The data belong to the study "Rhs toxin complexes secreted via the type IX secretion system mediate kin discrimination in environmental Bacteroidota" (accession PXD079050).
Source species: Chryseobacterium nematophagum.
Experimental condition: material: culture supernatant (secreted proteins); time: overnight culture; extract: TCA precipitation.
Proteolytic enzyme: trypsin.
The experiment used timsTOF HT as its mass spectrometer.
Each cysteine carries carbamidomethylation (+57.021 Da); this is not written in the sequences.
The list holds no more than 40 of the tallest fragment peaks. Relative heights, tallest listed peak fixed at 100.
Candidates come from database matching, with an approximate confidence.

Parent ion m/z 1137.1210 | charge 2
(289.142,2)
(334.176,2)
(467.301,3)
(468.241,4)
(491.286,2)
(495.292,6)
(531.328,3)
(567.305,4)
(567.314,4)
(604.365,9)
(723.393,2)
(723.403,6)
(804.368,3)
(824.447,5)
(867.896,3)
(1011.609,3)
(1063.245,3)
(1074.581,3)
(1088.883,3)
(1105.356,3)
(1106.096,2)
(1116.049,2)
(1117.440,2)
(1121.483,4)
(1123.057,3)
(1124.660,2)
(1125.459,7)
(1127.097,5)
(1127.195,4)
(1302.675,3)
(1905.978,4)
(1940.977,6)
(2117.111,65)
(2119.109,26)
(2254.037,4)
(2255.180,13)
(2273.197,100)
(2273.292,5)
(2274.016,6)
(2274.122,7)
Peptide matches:
1) GVPQIEVTFDIDANGILSVSAK	fairly high
Modifications: none | Formula: C101H165N25O34 | Precursor mass error: +14.2 ppm | Matched intensity: 61% | Cleavages seen: 8 of 21 | Source protein: Chaperone protein DnaK (dnaK, A0A3M7LBM4) | Residues: 462-483 | Species: Chryseobacterium nematophagum | Precursor neutral mass: 2272.227 Da | Order not shown by the fragments: G1-V2, P3-I5, E6-V7, D10-I11, D12-I16, S18-K22
Identified fragments:
467.301: a5
468.241: int. PQIE
491.286: y5
495.292: b5
567.314: int. PQIEV
604.365: y6
723.403: b7
824.447: b8
1074.581: y11
1302.675: y13
2117.111: y20
2273.197: prec